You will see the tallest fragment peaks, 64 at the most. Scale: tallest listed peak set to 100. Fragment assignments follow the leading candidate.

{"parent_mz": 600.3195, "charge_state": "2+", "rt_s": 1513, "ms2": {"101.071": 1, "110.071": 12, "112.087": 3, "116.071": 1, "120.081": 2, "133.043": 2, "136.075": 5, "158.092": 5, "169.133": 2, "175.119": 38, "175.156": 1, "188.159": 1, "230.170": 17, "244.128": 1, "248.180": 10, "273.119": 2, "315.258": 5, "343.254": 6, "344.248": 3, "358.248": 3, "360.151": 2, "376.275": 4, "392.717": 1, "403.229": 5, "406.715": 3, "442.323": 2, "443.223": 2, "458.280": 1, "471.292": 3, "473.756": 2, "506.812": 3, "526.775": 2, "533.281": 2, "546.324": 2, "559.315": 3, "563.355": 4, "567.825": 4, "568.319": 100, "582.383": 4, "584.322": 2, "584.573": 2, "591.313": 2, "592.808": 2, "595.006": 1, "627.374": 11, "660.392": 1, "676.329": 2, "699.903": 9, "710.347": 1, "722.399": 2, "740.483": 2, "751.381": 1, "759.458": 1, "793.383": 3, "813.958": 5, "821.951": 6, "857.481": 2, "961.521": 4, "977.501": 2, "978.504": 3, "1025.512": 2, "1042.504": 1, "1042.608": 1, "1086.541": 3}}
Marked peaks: 175.119: y1, 710.347: y6, 343.254: b1, 1025.512: b7, 158.092: y1-NH3, 273.119: y2-NH3, 360.151: y3-NH3, 793.383: y7-CH4SO, 660.392: b4-CH4SO, 759.458: b5-CH4SO, 961.521: b7-CH4SO, 315.258: a1, 568.319: precursor-CH4SO++, 591.313: precursor-H2O++, 112.087: Imm-R-NH3, 136.075: Imm-Y, 230.170: cleaved tag
Putative peptide: (+229.16)-LM(+15.99)AYVSDR (fairly high)
Mods: a TMT 6/10/11-plex tag on the N-terminus and oxidation on M2
Chemical formula: C49[13C]4H87N12[15N]O16S
Calculated monoisotopic mass: 1198.6219 Da
Matched intensity: 58%
Bonds covered: 3 of 7
From protein: Translocation protein TolB (DQK91_09460, A0A6P1ZGY7)
Organism: Oceanidesulfovibrio marinus
Observed mass: 1198.624 Da

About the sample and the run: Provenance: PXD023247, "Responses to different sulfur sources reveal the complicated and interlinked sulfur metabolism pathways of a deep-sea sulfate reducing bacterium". The sample originates from Oceanidesulfovibrio marinus. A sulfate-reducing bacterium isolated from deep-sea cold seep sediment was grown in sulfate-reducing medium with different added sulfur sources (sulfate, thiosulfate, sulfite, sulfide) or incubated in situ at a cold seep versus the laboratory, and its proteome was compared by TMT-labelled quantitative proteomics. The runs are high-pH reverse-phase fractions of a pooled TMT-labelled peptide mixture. Sample conditions: run type: fraction series; strain: CS1; material: cells. Digest: trypsin. MS2 spectra: HCD, acquired on Q Exactive Plus.